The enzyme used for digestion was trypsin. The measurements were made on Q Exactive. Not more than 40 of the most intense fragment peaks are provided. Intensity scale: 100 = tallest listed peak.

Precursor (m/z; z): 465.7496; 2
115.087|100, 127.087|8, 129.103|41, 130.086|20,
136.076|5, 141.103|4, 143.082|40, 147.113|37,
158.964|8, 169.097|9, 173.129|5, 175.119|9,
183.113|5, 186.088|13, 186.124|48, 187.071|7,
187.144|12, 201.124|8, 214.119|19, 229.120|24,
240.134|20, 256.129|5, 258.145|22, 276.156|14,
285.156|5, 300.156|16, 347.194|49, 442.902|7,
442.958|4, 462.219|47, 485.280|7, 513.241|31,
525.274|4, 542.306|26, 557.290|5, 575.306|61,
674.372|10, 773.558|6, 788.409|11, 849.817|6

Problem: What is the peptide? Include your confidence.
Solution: AANVLDAEK (confident)

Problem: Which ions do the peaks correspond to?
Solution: 115.09 a2, 129.10 y1-H2O, 130.09 y1-NH3, 143.08 b2, 147.11 y1, 186.09 int AN, 186.12 int NV-CO, 187.07 int DA, 201.12 int LD-CO, 214.12 int NV, 229.12 int LD, 258.15 y2-H2O, 276.16 y2, 285.16 int ANV, 300.16 int LDA, 347.19 y3, 462.22 y4, 557.29 y5-H2O, 575.31 y5, 674.37 y6, 788.41 y7

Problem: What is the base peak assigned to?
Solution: m/z 115.087: a2, the first 2 residues (AA), charge 1+, minus CO.

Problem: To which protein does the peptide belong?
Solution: Lipocalin-like domain-containing protein (HMPREF9195_00855, A0AA87NSW2, Treponema medium), residues 68 to 76.